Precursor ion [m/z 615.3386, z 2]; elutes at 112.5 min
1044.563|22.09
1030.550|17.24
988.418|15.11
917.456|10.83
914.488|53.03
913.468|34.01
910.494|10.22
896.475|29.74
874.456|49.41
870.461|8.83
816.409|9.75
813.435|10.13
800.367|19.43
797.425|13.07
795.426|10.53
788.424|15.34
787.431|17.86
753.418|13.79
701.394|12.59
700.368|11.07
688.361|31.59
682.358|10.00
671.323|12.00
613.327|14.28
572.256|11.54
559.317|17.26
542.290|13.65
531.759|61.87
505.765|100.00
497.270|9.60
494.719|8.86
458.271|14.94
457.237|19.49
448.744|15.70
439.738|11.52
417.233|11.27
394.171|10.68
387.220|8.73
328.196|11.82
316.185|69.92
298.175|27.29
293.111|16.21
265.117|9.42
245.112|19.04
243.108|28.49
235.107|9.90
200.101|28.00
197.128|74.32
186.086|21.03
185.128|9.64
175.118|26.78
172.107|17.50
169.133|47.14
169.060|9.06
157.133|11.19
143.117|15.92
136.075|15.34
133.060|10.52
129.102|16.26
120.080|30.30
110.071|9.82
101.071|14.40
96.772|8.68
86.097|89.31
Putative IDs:
* EGGK[Carbamidomethyl]IASITPVT, outside chance, 30%
* something else, favoured, 70%
Precursor neutral mass: 1228.663 Da
What each peak is: 86.097 L/I immonium, 169.060 b2-H2O, 298.175 y3-H2O, 316.185 y3, 417.233 y4, 448.744 b9-H2O++, 497.270 b10-H2O++, 542.290 b5, 613.327 b6, 700.368 b7, 795.426 b8-H2O, 813.435 b8, 896.475 b9-H2O, 914.488 b9

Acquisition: Digested with trypsin. Instrument used: Q Exactive. Fragmentation used: HCD.